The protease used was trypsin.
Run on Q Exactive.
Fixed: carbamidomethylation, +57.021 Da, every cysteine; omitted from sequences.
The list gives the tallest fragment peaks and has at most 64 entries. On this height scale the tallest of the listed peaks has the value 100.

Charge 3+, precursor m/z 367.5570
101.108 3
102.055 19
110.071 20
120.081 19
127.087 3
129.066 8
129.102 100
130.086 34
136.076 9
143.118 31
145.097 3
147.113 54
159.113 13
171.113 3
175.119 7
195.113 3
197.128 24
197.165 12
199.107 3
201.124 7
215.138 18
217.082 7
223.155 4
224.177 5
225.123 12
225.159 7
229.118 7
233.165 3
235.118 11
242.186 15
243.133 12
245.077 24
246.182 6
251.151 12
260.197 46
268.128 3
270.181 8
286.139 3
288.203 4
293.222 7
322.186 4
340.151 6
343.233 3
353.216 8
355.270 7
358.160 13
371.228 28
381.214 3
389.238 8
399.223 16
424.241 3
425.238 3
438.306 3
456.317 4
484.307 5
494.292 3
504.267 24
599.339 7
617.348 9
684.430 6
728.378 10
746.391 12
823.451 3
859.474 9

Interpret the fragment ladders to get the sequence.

For the precursor at m/z 367.5570 in charge state 3+, the neutral mass is 1099.649 Da.

y series (read from the C-terminus; start 19.018, water plus a proton):
y1 147.113: +128.095 = K
y2 260.197: +113.084 = L/I
y3 389.238: +129.041 = E
y4 504.267: +115.029 = D
y5 617.348: +113.081 = L/I
y6 746.391: +129.043 = E
y7 859.474: +113.083 = L/I
From the last y ion up to MH+: 241.18 = a gap consistent with K + L/I

Starting from a proton (1.007), the b series reads from the N-terminus:
b2 242.186: +241.179 = a gap consistent with K + L/I
b3 355.270: +113.084 = L/I
b4 484.307: +129.037 = E

From these steps alone: {241.179}LELDELK. Any L could be I.

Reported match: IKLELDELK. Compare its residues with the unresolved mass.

241.179 = IK (calculated 241.179)
Peptide mass: 1099.649 Da (calculated).

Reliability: very high
Annotation:
imm. K 101.108
imm. E 102.055
y(1)-H2O 129.102
y(1)-NH3 130.086
y(1) 147.113
b(2)-H2O 224.177
b(2)-NH3 225.159
b(2) 242.186
y(2) 260.197
int(ELD-H2O) 340.151
b(3) 355.270
int(ELD) 358.160
y(3)-H2O 371.228
y(3) 389.238
a(4) 456.317
b(4) 484.307
y(8)++ 494.292
y(4) 504.267
y(5)-H2O 599.339
y(5) 617.348
y(6)-H2O 728.378
y(6) 746.391
b(7)-H2O 823.451
y(7) 859.474